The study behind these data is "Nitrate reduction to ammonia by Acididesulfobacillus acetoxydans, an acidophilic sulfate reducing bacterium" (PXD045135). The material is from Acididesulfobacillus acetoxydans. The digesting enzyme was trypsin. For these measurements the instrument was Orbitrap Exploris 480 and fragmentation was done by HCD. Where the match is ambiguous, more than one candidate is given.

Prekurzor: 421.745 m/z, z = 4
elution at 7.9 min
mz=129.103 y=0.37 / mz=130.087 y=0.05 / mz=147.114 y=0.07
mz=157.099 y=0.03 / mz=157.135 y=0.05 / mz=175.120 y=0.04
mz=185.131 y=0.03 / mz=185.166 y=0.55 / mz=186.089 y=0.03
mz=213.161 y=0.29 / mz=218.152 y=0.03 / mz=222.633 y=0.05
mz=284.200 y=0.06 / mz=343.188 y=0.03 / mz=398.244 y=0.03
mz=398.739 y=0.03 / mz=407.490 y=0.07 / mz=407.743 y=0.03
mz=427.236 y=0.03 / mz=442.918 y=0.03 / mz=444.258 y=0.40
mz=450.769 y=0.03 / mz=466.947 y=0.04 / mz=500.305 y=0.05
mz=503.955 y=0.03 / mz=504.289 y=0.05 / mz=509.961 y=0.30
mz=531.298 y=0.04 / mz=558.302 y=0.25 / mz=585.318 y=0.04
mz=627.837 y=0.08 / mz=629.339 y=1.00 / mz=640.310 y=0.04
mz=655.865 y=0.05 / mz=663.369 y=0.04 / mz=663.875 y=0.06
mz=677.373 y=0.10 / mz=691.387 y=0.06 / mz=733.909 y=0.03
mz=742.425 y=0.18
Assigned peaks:
147.114  y(1) +K
218.152  y(2) +A
450.769  y(8)^2+
500.305  y(9)^2+ +V
466.947  y(12)^3+ +RKD
509.961  y(13)^3+ +E
407.490  y(14)^4+ +V
157.099  b(2) +GV
343.188  b(6)^2+
627.837  b(11)^2+
677.373  b(12)^2+ +V
733.909  b(13)^2+ +L
130.087  y(1)-NH3
129.103  a(2)
407.743  y(14)^4+ isotope
Proposed peptide: GVERKDVERGQVLAK
Match confidence: secure
Runners-up: none
Mods: none | Matched intensity: 27% | Bonds covered: 9 of 14 | Source protein: Elongation factor Tu (tuf, A0A8S0W6T7)
Likely also present: VLANPATR [z=2] - y(1) 175.120, b(2) 213.161, b(3) 284.200, b(4) 398.244, y(4) 444.258, y(5) 558.302, y(6) 629.339, y(7) 742.425